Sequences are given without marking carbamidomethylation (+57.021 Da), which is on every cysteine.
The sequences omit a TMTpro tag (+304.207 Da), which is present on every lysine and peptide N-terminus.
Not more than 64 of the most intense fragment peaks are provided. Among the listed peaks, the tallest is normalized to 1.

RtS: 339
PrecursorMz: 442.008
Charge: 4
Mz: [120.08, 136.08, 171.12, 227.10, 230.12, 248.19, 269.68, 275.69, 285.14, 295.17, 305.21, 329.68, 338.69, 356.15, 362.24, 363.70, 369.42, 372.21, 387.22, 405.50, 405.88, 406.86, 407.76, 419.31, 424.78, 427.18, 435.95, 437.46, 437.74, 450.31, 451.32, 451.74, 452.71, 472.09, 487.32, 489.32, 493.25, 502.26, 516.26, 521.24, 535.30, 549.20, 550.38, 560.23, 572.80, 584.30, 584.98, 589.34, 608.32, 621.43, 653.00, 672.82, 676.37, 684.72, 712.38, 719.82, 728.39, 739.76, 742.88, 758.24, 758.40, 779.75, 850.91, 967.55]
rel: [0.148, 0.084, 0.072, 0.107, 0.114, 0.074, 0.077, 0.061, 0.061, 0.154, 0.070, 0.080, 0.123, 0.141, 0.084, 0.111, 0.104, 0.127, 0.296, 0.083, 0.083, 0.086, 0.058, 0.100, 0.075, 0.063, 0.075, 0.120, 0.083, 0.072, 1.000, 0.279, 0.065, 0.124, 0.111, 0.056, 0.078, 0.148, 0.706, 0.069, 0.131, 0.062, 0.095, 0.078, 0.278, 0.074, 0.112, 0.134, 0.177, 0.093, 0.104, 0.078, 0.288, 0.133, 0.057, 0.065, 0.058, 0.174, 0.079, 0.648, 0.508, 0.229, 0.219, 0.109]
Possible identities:
1. HFSPEEIAVK	very high, 99%
Mods: only the fixed ones
Molecular formula: C69[13C]14H131N15[15N]4O22
Theoretical neutral mass: 1764.0067 Da
Matched intensity: 44%
Cleavages seen: 8 of 9
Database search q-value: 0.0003
Protein's organism: Homo sapiens
Residues whose order the peaks leave open: H1-F2
Peak assignments: [(451.32, "y1"), (516.26, "b6++"), (387.22, "b4++"), (676.37, "b3"), (451.74, "b5++"), (572.80, "b7++"), (608.32, "b8++"), (295.17, "b2++"), (120.08, "imm. F"), (356.15, "PEE internal"), (589.34, "b2"), (338.69, "b3++"), (227.10, "PE internal"), (550.38, "y2"), (621.43, "y3"), (329.68, "b3-H2O++"), (305.21, "cleaved tag"), (275.69, "y2++")]

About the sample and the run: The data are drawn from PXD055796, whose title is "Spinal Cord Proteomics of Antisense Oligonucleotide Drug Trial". This one is from Homo sapiens. The sample: run type: fraction series; material: spinal cord tissue; extract: high-pH reversed-phase peptide fraction; fraction: 87. Proteins were cut into peptides with trypsin. Spectra from Orbitrap Astral, fragmentation method HCD.